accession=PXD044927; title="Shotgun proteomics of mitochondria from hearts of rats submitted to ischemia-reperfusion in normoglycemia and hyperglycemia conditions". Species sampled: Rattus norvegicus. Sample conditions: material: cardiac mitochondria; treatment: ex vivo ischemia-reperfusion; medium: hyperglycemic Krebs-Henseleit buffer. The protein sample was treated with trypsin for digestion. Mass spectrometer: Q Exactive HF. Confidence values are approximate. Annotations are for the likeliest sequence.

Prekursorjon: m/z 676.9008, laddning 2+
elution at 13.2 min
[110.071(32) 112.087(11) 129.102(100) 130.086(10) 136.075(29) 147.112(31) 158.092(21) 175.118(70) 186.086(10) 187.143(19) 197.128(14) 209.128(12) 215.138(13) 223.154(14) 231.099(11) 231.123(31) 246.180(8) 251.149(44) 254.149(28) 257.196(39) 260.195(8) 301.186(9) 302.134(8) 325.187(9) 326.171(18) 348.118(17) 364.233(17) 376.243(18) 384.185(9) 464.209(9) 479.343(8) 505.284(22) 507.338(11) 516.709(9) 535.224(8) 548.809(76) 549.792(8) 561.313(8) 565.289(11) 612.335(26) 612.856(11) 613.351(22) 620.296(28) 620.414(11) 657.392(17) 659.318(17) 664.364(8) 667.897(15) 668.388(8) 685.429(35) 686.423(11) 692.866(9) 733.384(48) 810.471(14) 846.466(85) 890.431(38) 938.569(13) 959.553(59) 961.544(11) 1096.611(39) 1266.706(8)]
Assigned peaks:
175.12  y1
464.21  y4
620.30  y6
733.38  y7
846.47  y8
959.55  y9
1096.61  y10
548.81  y10 2+
612.86  y11 2+
257.20  b2
507.34  b4
158.09  y1-NH3
376.24  b3-H2O
479.34  a4
667.90  precursor-H2O 2+
668.39  precursor-NH3 2+
223.15  int(HL-CO)
251.15  int(HL)
364.23  int(HLI)
110.07  imm H
112.09  imm R-NH3
Proposed peptides:
- KKHLIIGVSSDR: highly likely, 90%
PTMs: none; Molecular formula: C59H105N19O17; Monoisotopic mass: 1351.7936 Da; Cleavages seen: 8 of 11; Observed mass: 1351.787 Da